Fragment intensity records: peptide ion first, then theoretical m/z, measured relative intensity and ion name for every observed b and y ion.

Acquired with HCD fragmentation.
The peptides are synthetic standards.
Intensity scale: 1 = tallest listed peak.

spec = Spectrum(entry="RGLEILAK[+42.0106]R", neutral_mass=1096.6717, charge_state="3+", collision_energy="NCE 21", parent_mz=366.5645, Mz=np.array([175.119, 208.634, 228.632, 265.176, 321.719, 327.214, 345.224, 416.262, 456.257, 529.346, 569.341, 642.430, 682.425]), ab=np.array([0.06, 0.03, 0.01, 0.22, 0.01, 0.10, 0.17, 1.00, 0.75, 0.51, 0.82, 0.07, 0.08]), ion=["y1", "y3 2+", "b4 2+", "y4 2+", "y5 2+", "b3", "y2", "y3", "b4", "y4", "b5", "y5", "b6"])

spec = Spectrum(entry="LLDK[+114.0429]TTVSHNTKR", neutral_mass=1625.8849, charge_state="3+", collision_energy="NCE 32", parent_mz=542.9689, Mz=np.array([175.119, 227.175, 303.214, 328.185, 371.701, 404.262, 421.236, 471.759, 518.305, 522.283, 584.340, 643.352, 655.363, 700.866, 742.395, 757.408, 841.464, 942.512, 1043.559]), ab=np.array([0.12, 0.13, 0.02, 0.05, 0.10, 0.06, 0.03, 0.08, 0.16, 0.20, 0.02, 0.29, 0.13, 1.00, 0.29, 0.42, 0.09, 0.16, 0.13]), ion=["y1", "b2", "y2", "y5 2+", "y6 2+", "y3", "y7 2+", "y8 2+", "y4", "y9 2+", "b4", "y10 2+", "y5", "y11 2+", "y6", "y12 2+", "y7", "y8", "y9"])

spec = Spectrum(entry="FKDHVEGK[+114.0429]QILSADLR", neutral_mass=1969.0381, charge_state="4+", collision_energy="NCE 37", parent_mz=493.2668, Mz=np.array([175.119, 264.632, 276.171, 288.203, 314.166, 378.687, 391.198, 403.230, 407.198, 474.267, 528.257, 561.299, 592.296, 627.325, 674.383, 756.367, 787.467, 813.389, 915.526, 1055.527]), ab=np.array([0.16, 0.03, 0.04, 1.00, 0.03, 0.04, 0.02, 0.11, 0.02, 0.11, 0.20, 0.82, 0.06, 0.09, 0.32, 0.05, 0.06, 0.03, 0.01, 0.02]), ion=["y1", "b4 2+", "b2", "y2", "b5 2+", "b6 2+", "b3", "y3", "b7 2+", "y4", "b4", "y5", "b9 2+", "b5", "y6", "b6", "y7", "b7", "y8", "b8"])

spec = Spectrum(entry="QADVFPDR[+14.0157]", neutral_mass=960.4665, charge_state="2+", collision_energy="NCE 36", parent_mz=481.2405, Mz=np.array([189.135, 200.103, 274.645, 304.162, 315.130, 401.214, 548.283, 647.351, 762.378, 833.415]), ab=np.array([0.80, 0.08, 0.02, 0.06, 0.06, 1.00, 0.86, 0.34, 0.46, 0.13]), ion=["y1", "b2", "y4 2+", "y2", "b3", "y3", "y4", "y5", "y6", "y7"])